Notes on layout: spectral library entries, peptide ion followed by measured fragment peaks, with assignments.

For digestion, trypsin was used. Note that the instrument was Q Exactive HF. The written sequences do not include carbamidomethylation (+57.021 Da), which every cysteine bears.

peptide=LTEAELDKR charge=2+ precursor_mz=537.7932
> 147.112[15%]
> 175.118[49%] <y1>
> 187.144[48%] <a2>
> 197.128[16%] <b2-18>
> 215.138[49%] <b2>
> 299.061[26%]
> 301.057[12%]
> 303.213[100%] <y2>
> 326.169[13%] <b3-18>
> 421.719[12%] <y7-18(2+)>
> 430.726[12%] <y7(2+)>
> 481.250[60%] <y8(2+)>
> 528.274[13%]
> 528.783[23%] <precursor-18(2+)>
> 531.323[21%] <y4>
> 660.365[23%] <y5>
> 731.404[79%] <y6>
> 860.446[92%] <y7>
> 961.494[35%] <y8>
Reliability: 99%

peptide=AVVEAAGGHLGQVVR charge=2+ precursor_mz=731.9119
> 143.118[19%] <a2>
> 171.112[61%] <b2>
> 175.119[80%] <y1>
> 201.123[7%] <int(VE-28)>
> 229.118[20%] <int(VE)>
> 270.179[16%] <b3>
> 300.155[19%] <int(VEA)>
> 399.223[25%] <b4>
> 519.294[17%]
> 558.334[41%] <y5>
> 597.323[7%] <y12(2+)>
> 646.854[60%] <y13(2+)>
> 671.421[16%] <y6>
> 754.421[16%]
> 865.493[17%] <y8>
> 922.520[100%] <y9>
> 993.554[84%] <y10>
> 1064.598[48%] <y11>
> 1193.637[34%] <y12>
Reliability: 99%

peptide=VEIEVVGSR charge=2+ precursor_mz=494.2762
> 157.133[20%]
> 175.118[44%] <y1>
> 183.112[8%]
> 185.128[7%]
> 185.164[28%]
> 187.107[3%]
> 197.128[18%]
> 199.180[8%]
> 201.122[83%] <a2>
> 215.138[22%] <int(EI-28)>
> 229.117[100%] <b2>
> 243.133[24%] <int(EI)>
> 254.148[3%]
> 319.170[19%] <y3>
> 342.200[8%] <b3>
> 418.239[31%] <y4>
> 442.275[25%]
> 517.307[47%] <y5>
> 531.283[3%]
> 532.269[3%]
> 541.341[7%]
> 646.349[67%] <y6>
> 711.447[7%]
> 746.361[7%]
> 759.432[93%] <y7>
> 773.404[7%]
> 888.472[13%] <y8>
Reliability: 99%